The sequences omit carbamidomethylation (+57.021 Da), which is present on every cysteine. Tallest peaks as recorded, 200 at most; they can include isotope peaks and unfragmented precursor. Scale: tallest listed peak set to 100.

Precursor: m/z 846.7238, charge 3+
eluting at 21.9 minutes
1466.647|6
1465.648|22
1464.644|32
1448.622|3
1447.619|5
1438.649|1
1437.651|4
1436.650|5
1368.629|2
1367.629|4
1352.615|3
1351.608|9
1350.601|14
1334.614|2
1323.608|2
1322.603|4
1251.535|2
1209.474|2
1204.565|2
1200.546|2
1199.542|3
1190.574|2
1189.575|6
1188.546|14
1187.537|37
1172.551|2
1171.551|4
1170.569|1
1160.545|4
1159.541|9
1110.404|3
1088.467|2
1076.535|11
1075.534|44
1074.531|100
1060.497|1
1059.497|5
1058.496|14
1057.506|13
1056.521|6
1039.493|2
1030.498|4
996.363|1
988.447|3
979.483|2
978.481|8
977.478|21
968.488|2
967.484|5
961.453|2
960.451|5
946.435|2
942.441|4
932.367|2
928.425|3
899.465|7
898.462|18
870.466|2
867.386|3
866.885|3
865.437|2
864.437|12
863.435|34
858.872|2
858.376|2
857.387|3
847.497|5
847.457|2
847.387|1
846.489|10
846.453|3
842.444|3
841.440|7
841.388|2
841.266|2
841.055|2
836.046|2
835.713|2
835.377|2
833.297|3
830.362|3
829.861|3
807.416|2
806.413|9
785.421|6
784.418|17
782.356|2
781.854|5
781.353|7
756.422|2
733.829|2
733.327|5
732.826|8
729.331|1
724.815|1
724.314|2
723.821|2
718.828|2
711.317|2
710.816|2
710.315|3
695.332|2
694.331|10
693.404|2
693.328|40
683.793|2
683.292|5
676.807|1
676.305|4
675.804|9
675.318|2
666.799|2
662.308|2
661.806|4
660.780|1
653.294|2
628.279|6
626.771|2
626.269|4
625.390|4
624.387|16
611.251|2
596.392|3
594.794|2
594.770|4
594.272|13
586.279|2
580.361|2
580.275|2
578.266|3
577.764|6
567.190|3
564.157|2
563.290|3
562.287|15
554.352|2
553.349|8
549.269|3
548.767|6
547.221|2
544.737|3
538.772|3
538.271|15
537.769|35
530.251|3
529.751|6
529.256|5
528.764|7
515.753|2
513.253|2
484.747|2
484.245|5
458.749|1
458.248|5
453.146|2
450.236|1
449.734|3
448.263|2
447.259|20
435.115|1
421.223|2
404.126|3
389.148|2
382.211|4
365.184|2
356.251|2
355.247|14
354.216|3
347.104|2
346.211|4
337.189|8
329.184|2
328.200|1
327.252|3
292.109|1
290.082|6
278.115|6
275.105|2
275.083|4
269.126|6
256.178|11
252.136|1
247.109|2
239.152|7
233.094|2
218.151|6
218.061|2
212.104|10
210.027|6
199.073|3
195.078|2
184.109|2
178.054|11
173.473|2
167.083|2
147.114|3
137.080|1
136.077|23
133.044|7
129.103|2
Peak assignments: 147.114: y1 +K | 218.151: y2 +A | 346.211: y3 +Q | 447.259: y4 +T | 562.287: y5 +D | 693.328: y6 +M | 806.413: y7 +I | 863.435: y8 +G | 977.478: y9 +N | 1074.531: y10 +P | 537.769: y10++ | 594.794: y11++ +N | 256.178: b2 +VR | 355.247: b3 +V | 553.349: b5 +PT | 624.387: b6 +A | 784.418: b7 +C | 841.440: b8 +G | 421.223: b8++ | 898.462: b9 +G | 449.734: b9++ | 1058.496: b10 +C | 529.751: b10++ | 1187.537: b11 +E | 594.272: b11++ | 1350.601: b12 +Y | 675.804: b12++ | 1464.644: b13 +N | 732.826: b13++ | 781.353: b14++ +P | 866.885: b16++ +NG | 129.103: y1-H2O | 328.200: y3-H2O | 329.184: y3-NH3 | 675.318: y6-H2O | 960.451: y9-NH3 | 1056.521: y10-H2O | 1057.506: y10-NH3 | 528.764: y10-H2O++ | 529.256: y10-NH3++ | 1170.569: y11-H2O | 1171.551: y11-NH3 | 586.279: y11-NH3++ | 1334.614: y12-NH3 | 239.152: b2-NH3 | 666.799: b12-H2O++ | 1447.619: b13-NH3 | 723.821: b13-H2O++ | 724.314: b13-NH3++ | 829.861: b15-NH3++ | 858.376: b16-NH3++ | 1088.467: b20-NH3++ | 327.252: a3 | 596.392: a6 | 756.422: a7 | 870.466: a9 | 1030.498: a10 | 1159.541: a11 | 1322.603: a12 | 1436.650: a13 | 841.055: precursor-NH3+++ | 184.109: internal-NP-CO | 212.104: internal-NP | 218.061: internal-CG | 269.126: internal-PNG | 275.083: internal-CGG | 278.115: internal-YN | 290.082: internal-CE | 347.104: internal-GCE | 382.211: internal-PNGI | 404.126: internal-GGCE | 435.115: internal-CGGC | 453.146: internal-CEY | 513.253: internal-PNGIM | 567.190: internal-CEYN | 628.279: internal-PNGIMD | 133.044: immonium C(cam) | 136.077: immonium Y | 137.080: immonium Y M+1 | 356.251: b3 M+1 | 448.263: y4 M+1 | 450.236: b9++ M+1 | 530.251: b10++ M+1 | 538.271: y10++ M+1 | 538.772: y10++ M+2 | 554.352: b5 M+1 | 563.290: y5 M+1 | 594.770: b11++ M+1 | 625.390: b6 M+1 | 676.305: b12++ M+1 | 676.807: b12++ M+2 | 694.331: y6 M+1 | 695.332: y6 M+2 | 724.815: b13-NH3++ M+1 | 733.327: b13++ M+1 | 733.829: b13++ M+2 | 781.854: b14++ M+1 | 782.356: b14++ M+2 | 785.421: b7 M+1 | 807.416: y7 M+1 | 830.362: b15-NH3++ M+1 | 841.388: precursor-NH3+++ M+1 | 842.444: b8 M+1 | 858.872: b16-NH3++ M+1 | 864.437: y8 M+1 | 865.437: y8 M+2 | 867.386: b16++ M+1 | 899.465: b9 M+1 | 961.453: y9-NH3 M+1 | 978.481: y9 M+1 | 979.483: y9 M+2 | 1059.497: b10 M+1 | 1060.497: b10 M+2 | 1075.534: y10 M+1 | 1076.535: y10 M+2 | 1160.545: a11 M+1 | 1172.551: y11-NH3 M+1 | 1188.546: b11 M+1 | 1323.608: a12 M+1 | 1351.608: b12 M+1 | 1352.615: b12 M+2 | 1437.651: a13 M+1 | 1438.649: a13 M+2 | 1448.622: b13-NH3 M+1 | 1465.648: b13 M+1 | 1466.647: b13 M+2
Call: VRVPTACGGCEYNPNGIMDTQAK
Posterior probability: 99%
Runners-up: n/a
Modifications: only the fixed ones
Formula: C104H168N32O36S3
Share of listed intensity explained: 82%
Bonds covered: 20 of 22
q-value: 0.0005
Protein match: Dissimilatory sulfite reductase (Desulfoviridin), alpha and beta subunits (asrC, Q1Q5M8)
Organism: Kuenenia stuttgartiensis
Order not fixed by the main ion series: V1-R2, P4-T5

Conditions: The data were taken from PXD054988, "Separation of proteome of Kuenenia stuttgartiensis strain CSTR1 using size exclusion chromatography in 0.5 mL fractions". The origin of the sample is Candidatus Kuenenia stuttgartensis. Protease: trypsin. For these measurements the instrument was Orbitrap Fusion and fragmentation was done by HCD.